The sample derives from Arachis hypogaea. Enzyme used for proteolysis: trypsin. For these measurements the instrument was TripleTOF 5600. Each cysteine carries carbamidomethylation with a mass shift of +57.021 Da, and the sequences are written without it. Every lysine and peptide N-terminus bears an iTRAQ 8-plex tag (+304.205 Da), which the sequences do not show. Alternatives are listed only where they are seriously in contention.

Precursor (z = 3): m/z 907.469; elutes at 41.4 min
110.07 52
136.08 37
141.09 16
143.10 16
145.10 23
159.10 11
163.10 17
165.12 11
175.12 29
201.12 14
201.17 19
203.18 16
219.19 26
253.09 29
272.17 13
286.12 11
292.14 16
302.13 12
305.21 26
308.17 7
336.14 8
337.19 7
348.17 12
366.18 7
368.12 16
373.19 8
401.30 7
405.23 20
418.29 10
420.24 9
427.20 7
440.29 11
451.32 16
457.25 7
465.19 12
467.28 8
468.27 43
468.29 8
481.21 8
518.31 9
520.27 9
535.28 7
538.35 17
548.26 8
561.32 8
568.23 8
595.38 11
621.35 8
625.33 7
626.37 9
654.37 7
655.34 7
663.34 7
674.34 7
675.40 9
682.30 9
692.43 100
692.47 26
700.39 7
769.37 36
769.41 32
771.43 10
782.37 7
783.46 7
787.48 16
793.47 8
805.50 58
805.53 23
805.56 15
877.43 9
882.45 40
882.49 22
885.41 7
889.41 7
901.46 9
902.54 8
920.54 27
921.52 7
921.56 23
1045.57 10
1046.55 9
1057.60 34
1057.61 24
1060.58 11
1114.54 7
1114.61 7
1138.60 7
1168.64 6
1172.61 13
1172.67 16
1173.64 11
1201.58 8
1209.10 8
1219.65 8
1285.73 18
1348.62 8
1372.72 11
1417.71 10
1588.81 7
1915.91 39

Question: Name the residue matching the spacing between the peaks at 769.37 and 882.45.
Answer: The spacing comes out at 113.08. That corresponds to leucine or isoleucine (L/I), residue mass 113.08.

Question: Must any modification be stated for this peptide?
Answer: No, there is none to report.

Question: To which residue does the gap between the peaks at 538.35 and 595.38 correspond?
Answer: The residue matching the gap of 57.03 is glycine (G), residue mass 57.02.

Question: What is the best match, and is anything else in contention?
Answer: YWDLYSSESLDHDLPGHLLR [very strong, 99%]

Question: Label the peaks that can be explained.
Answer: 110.07 = imm. H, 136.08 = imm. Y, 175.12 = y1, 292.14 = PGH internal, 305.21 = whole tag, 366.18 = LDH internal, 368.12 = DHD internal, 468.27 = b1, 538.35 = y4, 595.38 = y5, 626.37 = a2, 675.40 = y6-NH3, 692.43 = y6, 769.37 = b3, 805.50 = y7, 882.45 = b4, 901.46 = prec-H2O+++, 902.54 = y8-H2O, 920.54 = y8, 1057.60 = y9, 1114.54 = b6-H2O, 1172.61 = y10, 1201.58 = b7-H2O, 1285.73 = y11, 1348.62 = b8, 1372.72 = y12, 1588.81 = y14

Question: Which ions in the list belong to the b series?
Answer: b1, b3, b4 and b8.

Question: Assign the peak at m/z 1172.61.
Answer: m/z: 1172.61 | Ion: y10 | Description: the last 10 residues (DHDLPGHLLR), charge 1+